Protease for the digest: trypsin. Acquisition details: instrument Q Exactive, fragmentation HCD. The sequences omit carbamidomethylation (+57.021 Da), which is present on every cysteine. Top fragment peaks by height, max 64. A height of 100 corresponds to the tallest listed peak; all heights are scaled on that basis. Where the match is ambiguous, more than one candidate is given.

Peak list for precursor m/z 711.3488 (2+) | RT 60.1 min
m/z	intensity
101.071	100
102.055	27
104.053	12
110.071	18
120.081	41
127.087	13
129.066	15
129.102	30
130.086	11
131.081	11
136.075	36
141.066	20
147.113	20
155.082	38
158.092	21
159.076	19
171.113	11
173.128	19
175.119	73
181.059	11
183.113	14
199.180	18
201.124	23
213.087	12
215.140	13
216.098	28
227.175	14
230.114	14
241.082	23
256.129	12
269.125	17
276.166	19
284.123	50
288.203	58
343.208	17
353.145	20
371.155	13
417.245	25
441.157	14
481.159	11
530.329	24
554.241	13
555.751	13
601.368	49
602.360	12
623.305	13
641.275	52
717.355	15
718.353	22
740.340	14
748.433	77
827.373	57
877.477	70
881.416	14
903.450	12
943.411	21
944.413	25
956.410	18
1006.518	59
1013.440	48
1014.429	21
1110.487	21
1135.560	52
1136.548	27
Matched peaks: 175.119 -> y1 +R, 288.203 -> y2 +L, 417.245 -> y3 +E, 530.329 -> y4 +L, 601.368 -> y5 +A, 748.433 -> y6 +F, 877.477 -> y7 +E, 1006.518 -> y8 +E, 1135.560 -> y9 +E, 159.076 -> b2 +AS, 158.092 -> y1-NH3, 623.305 -> y10-H2O(2+), 141.066 -> b2-H2O, 269.125 -> b3-H2O, 131.081 -> a2, 101.071 -> Q immonium, 102.055 -> E immonium, 120.081 -> F immonium
ID: ASQEEEFALELR
Probability: 99%
Formula: C61H96N16O23 | Error: -0.3 ppm | Matched intensity: 44% | Backbone bonds with an ion: 10 of 11 | Neutral mass: 1420.683 Da